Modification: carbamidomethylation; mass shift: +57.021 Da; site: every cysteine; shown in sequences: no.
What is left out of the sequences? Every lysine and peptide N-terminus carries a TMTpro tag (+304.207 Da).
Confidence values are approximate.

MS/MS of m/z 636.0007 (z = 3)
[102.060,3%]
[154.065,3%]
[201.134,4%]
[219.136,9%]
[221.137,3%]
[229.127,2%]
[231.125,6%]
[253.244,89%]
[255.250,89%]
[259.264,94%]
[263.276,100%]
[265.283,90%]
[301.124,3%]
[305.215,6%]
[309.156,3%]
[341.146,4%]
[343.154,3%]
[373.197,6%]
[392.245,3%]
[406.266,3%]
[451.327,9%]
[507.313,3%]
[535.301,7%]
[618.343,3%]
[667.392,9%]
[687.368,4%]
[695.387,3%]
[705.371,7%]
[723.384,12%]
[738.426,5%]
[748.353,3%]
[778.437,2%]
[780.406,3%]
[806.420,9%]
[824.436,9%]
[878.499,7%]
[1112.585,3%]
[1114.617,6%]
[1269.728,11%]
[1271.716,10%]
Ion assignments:
305.215 intact tag
406.266 b1
451.327 y1
507.313 a2
535.301 b2
618.343 b3-18
667.392 y3
695.387 a4
705.371 b4-18
723.384 b4
738.426 y4
806.420 b5-18
824.436 b5
Interpretation: TETSTESQASEK
Confidence: 90%
Mods: only the fixed ones | Chemical formula: C66[13C]14H134N16[15N]4O32 | Calculated monoisotopic mass: 1904.9824 Da | Precursor mass error: -1.1 ppm | Matched intensity: 13% | Cleavages seen: 7 of 11 | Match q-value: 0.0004

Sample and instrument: This one is from Cricetulus griseus. The proteins were cleaved with trypsin. The instrument used was timsTOF Pro.